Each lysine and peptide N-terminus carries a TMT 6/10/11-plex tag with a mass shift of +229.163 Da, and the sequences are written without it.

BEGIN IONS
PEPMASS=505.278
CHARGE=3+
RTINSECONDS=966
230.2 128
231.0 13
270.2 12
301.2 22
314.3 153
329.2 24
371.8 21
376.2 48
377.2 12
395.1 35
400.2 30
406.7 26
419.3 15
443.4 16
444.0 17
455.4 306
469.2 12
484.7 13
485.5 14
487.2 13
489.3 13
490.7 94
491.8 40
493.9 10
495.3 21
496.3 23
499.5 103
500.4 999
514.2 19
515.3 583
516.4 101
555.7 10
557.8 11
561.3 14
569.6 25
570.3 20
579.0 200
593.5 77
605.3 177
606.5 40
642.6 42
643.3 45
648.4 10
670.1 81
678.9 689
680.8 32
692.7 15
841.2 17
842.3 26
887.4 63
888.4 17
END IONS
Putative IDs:
1. VADISGDTQK with a sodium ion in place of a proton (+21.982 Da); the site is not settled - 0.90
Source protein: Staphylococcal nuclease domain-containing protein 1 (SND1, Q7KZF4)
Position in protein: 504-513
Fragment annotation:
mz,ion
376.2,y1
605.3,y3
371.8,y4^2
500.4,y7^2
593.5,y9^2
329.2,b1
515.3,b3
455.4,b7^2
301.2,a1
499.5,precursor-18^3
377.2,y1 isotope
516.4,b3 isotope
606.5,y3 isotope

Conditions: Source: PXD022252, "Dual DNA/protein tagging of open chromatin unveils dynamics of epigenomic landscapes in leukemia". Sample source (organism): Homo sapiens. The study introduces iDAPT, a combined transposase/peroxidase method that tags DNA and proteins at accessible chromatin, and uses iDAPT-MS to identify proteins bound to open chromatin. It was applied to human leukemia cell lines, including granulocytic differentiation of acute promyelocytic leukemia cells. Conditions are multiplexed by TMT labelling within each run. Proteolysis was carried out with trypsin. MS2 spectra: CID, acquired on LTQ Orbitrap. The fragment scans are low resolution (about ±0.5 m/z).